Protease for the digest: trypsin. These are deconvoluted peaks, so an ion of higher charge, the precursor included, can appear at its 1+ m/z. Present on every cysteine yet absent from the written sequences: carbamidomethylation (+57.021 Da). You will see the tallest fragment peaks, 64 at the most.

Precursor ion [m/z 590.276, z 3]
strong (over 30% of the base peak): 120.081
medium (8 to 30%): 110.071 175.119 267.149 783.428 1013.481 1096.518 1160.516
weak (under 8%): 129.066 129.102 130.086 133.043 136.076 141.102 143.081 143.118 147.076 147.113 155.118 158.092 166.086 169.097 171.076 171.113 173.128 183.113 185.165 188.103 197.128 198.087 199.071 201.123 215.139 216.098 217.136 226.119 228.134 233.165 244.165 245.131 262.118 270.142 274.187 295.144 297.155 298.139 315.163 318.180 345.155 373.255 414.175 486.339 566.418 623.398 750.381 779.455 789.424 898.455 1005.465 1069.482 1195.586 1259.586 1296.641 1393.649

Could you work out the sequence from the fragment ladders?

The precursor ion at m/z 590.276 carries charge 3+, so its neutral mass is 1767.806 Da.

With water plus a proton (19.018) as the starting point, the y ladder from the C-terminus reads:
y1 175.119: +156.101 = R
y2 274.187: +99.068 = V
y3 373.255: +99.068 = V
y4 486.339: +113.084 = L/I
y5 623.398: +137.059 = H
y6 783.428: +160.030 = C(+57.02)
y7 898.455: +115.027 = D
y8 1013.481: +115.026 = D
y9 1160.516: +147.035 = M(+15.99)
y10 1259.586: +99.070 = V
Going from the last y ion to the whole peptide (MH+): 509.23 = an unresolved gap

Reading, N- to C-terminus: (509.23 Da)VM[+15.9949]DDCHLVVR (unresolved stretches are given as masses). L = Leu or Ile.

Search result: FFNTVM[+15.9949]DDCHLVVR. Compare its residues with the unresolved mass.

- FFNT: calculated 509.227, observed 509.23
The whole peptide comes to 1767.807 Da, against 1767.806 measured.

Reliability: almost certain, 99%
What each peak is: 175.12 y1, 274.19 y2, 373.26 y3, 486.34 y4, 623.40 y5, 783.43 y6, 898.46 y7, 1013.48 y8, 1160.52 y9, 1259.59 y10, 295.14 b2, 158.09 y1-NH3, 1096.52 y9-CH4SO, 1195.59 y10-CH4SO, 1296.64 y11-CH4SO, 267.15 a2, 173.13 int TV-CO, 183.11 int TV-H2O, 188.10 int NT-CO, 198.09 int NT-H2O, 201.12 int TV, 216.10 int NT, 262.12 int FN, 297.16 int NTV-H2O, 315.16 int NTV, 110.07 immonium H, 120.08 immonium F, 133.04 immonium C(cam)